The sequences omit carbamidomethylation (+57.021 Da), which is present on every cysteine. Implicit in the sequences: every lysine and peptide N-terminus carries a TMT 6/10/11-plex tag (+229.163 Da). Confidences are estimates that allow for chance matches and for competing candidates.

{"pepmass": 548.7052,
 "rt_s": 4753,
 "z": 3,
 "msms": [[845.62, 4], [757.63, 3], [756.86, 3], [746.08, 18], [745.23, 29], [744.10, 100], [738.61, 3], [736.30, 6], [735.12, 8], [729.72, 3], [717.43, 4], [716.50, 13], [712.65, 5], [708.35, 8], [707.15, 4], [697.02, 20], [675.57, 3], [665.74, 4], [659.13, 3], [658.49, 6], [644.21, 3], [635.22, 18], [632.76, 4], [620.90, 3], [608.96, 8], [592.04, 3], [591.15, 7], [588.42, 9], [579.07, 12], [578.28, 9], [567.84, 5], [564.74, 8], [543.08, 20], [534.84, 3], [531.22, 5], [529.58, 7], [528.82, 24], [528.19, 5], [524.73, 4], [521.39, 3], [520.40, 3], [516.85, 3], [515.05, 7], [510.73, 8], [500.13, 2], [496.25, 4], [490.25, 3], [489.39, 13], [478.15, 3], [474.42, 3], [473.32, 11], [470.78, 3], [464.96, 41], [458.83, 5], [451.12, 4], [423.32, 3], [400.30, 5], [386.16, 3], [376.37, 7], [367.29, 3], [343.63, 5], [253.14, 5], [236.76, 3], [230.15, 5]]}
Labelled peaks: {"464.96": "b4²⁺", "528.82": "b5²⁺", "543.08": "precursor-H2O³⁺", "635.22": "b7²⁺", "716.50": "y4", "489.39": "y2", "578.28": "b6²⁺", "588.42": "y3", "376.37": "y1", "717.43": "y4+i", "845.62": "y5", "490.25": "y2+i"}
Proposed peptides: {"VKLEQVLK": "confident, 99%"}
Monoisotopic mass: 1643.0954 Da; Share of listed intensity explained: 29%; Backbone bonds with an ion: 5 of 7; Protein match: Tetratricopeptide repeat protein 7A (TTC7A, Q9ULT0); Species: Homo sapiens; Precursor neutral mass: 1643.094 Da; Stretches of unproven order: V1-L3

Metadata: Sample origin: Homo sapiens. Recorded for this sample: fraction: 5. The digestion used trypsin. The peptide ions were fragmented by CID; the mass spectrometer was Orbitrap Fusion Lumos. Fragment tolerance: 0.5 m/z.